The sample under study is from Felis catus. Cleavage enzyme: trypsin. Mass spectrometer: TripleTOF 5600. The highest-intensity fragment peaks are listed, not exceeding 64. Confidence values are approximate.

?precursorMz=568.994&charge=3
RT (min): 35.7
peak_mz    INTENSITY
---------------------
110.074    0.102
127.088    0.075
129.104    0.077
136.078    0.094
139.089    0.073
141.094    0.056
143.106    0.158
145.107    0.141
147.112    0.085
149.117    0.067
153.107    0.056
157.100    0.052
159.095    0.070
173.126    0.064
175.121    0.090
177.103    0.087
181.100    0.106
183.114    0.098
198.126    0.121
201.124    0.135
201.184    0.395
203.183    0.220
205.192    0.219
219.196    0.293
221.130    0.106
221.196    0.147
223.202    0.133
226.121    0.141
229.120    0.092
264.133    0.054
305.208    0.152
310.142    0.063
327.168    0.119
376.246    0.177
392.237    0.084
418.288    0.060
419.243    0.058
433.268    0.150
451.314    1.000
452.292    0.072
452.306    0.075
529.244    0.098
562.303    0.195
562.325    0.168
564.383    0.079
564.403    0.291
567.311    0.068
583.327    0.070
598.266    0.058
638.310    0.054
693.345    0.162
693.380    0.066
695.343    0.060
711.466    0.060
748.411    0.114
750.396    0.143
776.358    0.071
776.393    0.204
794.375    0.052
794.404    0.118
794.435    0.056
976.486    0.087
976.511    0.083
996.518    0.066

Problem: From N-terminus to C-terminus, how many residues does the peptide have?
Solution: Peptide length = 10 residues.

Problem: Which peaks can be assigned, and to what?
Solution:
451.314  y1
564.403  y2
711.466  y3
376.246  b1
433.268  b2
562.303  b3
693.345  b4
794.404  b5
776.393  b5-H2O
976.511  b7-H2O
305.208  tag ion

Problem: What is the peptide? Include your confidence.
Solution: (+304.21)-AGEMTVTFLK(+304.21)
ID confidence: 0.99

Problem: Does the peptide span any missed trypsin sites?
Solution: It has none.